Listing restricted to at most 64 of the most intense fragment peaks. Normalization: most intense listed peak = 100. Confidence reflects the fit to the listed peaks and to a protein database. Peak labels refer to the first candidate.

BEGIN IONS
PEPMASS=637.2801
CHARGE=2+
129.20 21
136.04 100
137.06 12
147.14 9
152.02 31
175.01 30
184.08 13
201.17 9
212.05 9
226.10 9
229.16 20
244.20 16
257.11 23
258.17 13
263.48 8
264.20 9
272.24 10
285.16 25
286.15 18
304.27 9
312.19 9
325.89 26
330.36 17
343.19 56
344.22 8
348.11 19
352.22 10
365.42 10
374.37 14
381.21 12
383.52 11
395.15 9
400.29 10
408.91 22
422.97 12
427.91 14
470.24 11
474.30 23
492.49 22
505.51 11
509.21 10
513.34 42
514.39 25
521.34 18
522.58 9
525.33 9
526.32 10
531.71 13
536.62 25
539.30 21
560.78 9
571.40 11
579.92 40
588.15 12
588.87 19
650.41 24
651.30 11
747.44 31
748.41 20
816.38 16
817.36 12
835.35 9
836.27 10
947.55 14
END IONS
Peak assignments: {"175.01": "y1", "201.17": "a2", "212.05": "b2-NH3", "229.16": "b2 or y2-NH3", "325.89": "y6²⁺", "343.19": "y3", "374.37": "y7²⁺", "509.21": "b4-H2O", "513.34": "y5", "526.32": "b5-H3PO4", "650.41": "y6", "651.30": "y6 iso1", "747.44": "y7", "748.41": "y7 iso1", "816.38": "y8-H3PO4", "947.55": "y9-H3PO4"}
Candidates:
1) NNMS(ph)PHGIPAR [firm, 99%]
Modifications: phosphorylation on S4
Chemical formula: C49H81N18O18PS
Bonds covered: 5 of 10
Protein: Metastasis-associated protein MTA1 (Mta1, Q8K4B0)
Location: 446-456
Precursor neutral mass: 1272.546 Da

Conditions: The material is from Mus musculus. Run on Orbitrap Fusion Lumos. Fragment masses are of low resolution, good to about 0.5 m/z.